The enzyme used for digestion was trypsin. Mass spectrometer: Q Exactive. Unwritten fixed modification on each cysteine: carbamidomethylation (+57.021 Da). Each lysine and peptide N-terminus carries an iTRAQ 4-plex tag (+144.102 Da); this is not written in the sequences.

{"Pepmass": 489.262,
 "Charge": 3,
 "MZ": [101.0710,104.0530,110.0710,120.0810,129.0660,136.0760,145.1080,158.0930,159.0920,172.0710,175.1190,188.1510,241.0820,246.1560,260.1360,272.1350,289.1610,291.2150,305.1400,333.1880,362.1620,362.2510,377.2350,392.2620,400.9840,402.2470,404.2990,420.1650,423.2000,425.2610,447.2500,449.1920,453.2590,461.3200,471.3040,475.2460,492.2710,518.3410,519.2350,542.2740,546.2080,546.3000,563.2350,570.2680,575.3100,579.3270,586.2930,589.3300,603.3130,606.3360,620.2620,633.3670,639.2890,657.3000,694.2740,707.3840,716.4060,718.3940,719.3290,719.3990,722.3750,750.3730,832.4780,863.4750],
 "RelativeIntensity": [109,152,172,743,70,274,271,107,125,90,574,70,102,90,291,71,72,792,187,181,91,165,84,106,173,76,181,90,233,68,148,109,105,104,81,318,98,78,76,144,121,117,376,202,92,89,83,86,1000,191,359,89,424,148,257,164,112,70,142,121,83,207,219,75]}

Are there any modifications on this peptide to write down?
None.

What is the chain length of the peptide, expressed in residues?
12 amino acid residues.

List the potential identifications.
CGLQFLGNVASR
Estimated probability: 99%

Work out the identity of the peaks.
101.0710 (Q immonium), 120.0810 (F immonium), 145.1080 (intact tag), 158.0930 (y(1)-NH3), 175.1190 (y(1)), 305.1400 (b(1)), 333.1880 (y(3)), 362.1620 (b(2)), 447.2500 (a(3)), 475.2460 (b(3)), 546.3000 (y(5)), 586.2930 (y(6)-NH3), 716.4060 (y(7)), 722.3750 (a(5)), 750.3730 (b(5)), 863.4750 (y(8))